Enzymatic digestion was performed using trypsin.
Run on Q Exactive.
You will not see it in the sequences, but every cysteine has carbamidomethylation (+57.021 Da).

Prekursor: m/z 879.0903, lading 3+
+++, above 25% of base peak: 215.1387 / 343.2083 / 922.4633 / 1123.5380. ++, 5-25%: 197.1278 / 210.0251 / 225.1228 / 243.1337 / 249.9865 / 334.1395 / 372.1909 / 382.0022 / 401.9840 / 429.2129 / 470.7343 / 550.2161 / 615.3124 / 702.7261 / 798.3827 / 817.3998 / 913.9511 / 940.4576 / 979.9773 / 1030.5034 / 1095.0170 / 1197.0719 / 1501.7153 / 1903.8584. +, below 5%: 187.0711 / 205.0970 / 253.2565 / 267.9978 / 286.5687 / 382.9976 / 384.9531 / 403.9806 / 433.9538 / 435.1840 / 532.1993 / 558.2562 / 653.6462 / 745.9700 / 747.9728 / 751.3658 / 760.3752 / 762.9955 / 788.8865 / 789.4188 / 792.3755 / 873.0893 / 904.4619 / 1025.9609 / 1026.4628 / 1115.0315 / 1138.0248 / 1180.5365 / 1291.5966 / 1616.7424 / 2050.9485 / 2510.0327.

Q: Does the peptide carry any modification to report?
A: Modifications to report: none.

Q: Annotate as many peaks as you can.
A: 343.2083 (y3), 940.4576 (y7), 470.7343 (y7++), 760.3752 (y12++), 788.8865 (y13++), 817.3998 (y14++), 922.4633 (y16++), 979.9773 (y17++), 1030.5034 (y18++), 1095.0170 (y19++), 1123.5380 (y20++), 1197.0719 (y21++), 798.3827 (y21+++), 243.1337 (b2), 1501.7153 (y12-H2O), 751.3658 (y12-H2O++), 1616.7424 (y14-NH3), 913.9511 (y16-NH3++), 1115.0315 (y20-NH3++), 225.1228 (b2-H2O), 372.1909 (b3-H2O), 429.2129 (b4-H2O), 558.2562 (b5-H2O), 1138.0248 (b20-H2O++), 215.1387 (a2), 873.0893 (precursor-H2O+++), 187.0711 (int. GE), 205.0970 (int. FG), 334.1395 (int. FGE), 435.1840 (int. FGET)

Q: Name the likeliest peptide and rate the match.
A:
* ELFGETDPLGGQAHKDYYRDPAR	confident, 99%